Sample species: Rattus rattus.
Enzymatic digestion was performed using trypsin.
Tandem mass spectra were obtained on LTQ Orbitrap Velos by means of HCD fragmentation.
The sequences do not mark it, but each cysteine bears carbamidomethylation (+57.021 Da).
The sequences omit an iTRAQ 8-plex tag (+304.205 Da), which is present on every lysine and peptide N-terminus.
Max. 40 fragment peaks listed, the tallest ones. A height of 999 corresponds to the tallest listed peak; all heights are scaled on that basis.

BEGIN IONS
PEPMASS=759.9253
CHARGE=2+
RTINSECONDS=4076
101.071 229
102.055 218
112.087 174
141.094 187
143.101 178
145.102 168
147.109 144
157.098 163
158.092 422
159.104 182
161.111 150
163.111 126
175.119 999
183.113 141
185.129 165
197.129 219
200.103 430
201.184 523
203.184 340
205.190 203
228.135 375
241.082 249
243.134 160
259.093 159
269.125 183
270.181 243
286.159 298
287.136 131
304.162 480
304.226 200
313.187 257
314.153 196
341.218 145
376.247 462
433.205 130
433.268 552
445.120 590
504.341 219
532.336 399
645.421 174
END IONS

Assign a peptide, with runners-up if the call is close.
AGVLAQLEEER
Assignment confidence: confident

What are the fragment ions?
y(1) 175.12, y(2) 304.16, y(3) 433.21, b(1) 376.25, b(2) 433.27, b(3) 532.34, b(4) 645.42, y(1)-NH3 158.09, y(2)-H2O 286.16, y(2)-NH3 287.14, a(3) 504.34, int GVL 270.18, int LAQ 313.19, int GVLA 341.22, Q immonium 101.07, E immonium 102.06, R-NH3 immonium 112.09

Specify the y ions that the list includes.
y1, y2 and y3.

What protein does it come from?
Myosin heavy chain 14 (Myh14, A0A8I6A9A3, Rattus norvegicus), residues 834 to 844.

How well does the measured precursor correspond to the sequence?
The mass error is +0.3 ppm, as the calculated m/z is 759.9251.